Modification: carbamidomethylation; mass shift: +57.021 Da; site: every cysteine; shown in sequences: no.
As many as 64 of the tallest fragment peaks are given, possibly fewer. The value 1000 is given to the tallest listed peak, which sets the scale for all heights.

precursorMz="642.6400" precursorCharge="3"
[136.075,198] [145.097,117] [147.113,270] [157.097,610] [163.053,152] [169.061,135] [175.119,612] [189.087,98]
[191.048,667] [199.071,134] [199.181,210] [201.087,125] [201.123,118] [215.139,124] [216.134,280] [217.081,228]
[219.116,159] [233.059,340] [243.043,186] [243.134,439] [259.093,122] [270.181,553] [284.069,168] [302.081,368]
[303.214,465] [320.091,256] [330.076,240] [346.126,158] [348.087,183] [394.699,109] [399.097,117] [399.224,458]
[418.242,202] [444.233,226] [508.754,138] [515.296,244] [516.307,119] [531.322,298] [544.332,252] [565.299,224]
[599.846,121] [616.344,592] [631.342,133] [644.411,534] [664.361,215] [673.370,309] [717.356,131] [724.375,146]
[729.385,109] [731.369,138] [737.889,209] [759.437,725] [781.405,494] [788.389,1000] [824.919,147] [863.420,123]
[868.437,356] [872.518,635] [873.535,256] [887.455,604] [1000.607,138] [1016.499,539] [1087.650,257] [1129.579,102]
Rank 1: [Carbamyl]-M[Oxidation]SSSEEESKIDLLDRK
Confidence in the match: 99%
Other possibilities: none
Molecular formula: C77H132N22O33S; Theoretical neutral mass: 1924.9048 Da; Mass error: -3.4 ppm; Intensity explained: 37%; Cleavages seen: 14 of 15; Protein match: Tyrosine--tRNA ligase, cytoplasmic (YARS1, P54577); Measured neutral mass: 1924.898 Da
Labelled peaks:
- y1, 147.11
- a1, 163.05
- b1, 191.05
- y2, 303.21
- SEE internal, 346.13
- y3, 418.24
- y4, 531.32
- y9²⁺, 544.33
- y10-H2O²⁺, 599.85
- y5, 644.41
- y11-H2O²⁺, 664.36
- y11²⁺, 673.37
- y12-NH3²⁺, 729.39
- y12²⁺, 737.89
- y6, 759.44
- y13²⁺, 781.41
- y14²⁺, 824.92
- y15²⁺, 868.44
- y7, 872.52
- y8, 1000.61
- y9, 1087.65

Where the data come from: The sample is from Homo sapiens. Sample details: material: lung tissue; clinical group: lung squamous cell carcinoma tumor; method: label-free LC-MS/MS, Q Exactive, basic reversed-phase fractionation; fraction: bRPLC fraction 04. The proteins underwent trypsin digestion. Fragmentation used: HCD.